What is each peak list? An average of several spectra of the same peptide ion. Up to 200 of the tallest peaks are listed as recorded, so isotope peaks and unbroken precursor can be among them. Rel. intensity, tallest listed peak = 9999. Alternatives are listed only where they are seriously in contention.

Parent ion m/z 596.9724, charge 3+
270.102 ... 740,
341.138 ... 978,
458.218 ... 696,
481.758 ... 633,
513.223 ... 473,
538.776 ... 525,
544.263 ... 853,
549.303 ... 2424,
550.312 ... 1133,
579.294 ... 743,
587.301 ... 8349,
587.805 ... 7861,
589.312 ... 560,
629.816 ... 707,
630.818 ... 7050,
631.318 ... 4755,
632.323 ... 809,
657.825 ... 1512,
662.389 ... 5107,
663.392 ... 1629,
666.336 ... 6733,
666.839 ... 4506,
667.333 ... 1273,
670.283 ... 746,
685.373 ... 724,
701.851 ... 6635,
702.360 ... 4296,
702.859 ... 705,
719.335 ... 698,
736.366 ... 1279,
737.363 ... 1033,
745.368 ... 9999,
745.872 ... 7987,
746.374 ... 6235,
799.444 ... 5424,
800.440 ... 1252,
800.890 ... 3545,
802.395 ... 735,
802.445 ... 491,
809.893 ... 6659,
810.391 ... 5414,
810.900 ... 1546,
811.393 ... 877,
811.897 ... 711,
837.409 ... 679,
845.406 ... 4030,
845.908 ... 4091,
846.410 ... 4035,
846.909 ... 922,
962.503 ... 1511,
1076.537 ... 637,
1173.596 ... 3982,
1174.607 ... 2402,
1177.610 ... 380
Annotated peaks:
549.303 y4
662.389 y5
799.444 y6
962.503 y7
481.758 y7²⁺
1076.537 y8
538.776 y8²⁺
1173.596 y9
587.301 y9²⁺
630.818 y10²⁺
666.336 y11²⁺
701.851 y12²⁺
745.368 y13²⁺
809.893 y14²⁺
845.406 y15²⁺
458.218 b5
657.825 y11-NH3²⁺
736.366 y13-H2O²⁺
800.890 y14-H2O²⁺
550.312 y4 iso1
587.805 y9²⁺ iso1
631.318 y10²⁺ iso1
663.392 y5 iso1
666.839 y11²⁺ iso1
667.333 y11²⁺ iso2
702.360 y12²⁺ iso1
702.859 y12²⁺ iso2
745.872 y13²⁺ iso1
746.374 y13²⁺ iso2
800.440 y6 iso1
810.391 y14²⁺ iso1
810.900 y14²⁺ iso2
811.393 y14²⁺ iso3
845.908 y15²⁺ iso1
846.410 y15²⁺ iso2
846.909 y15²⁺ iso3
1174.607 y9 iso1
Proposed peptide: VAESAASPNYHLFLNR
Assignment confidence: 99%
Modifications: none | Calculated mass: 1787.8955 Da | Matched intensity: 92% | Residues the ladder does not order: F13-R16

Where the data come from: The sample comes from Zea mays. Fragmentation | CID.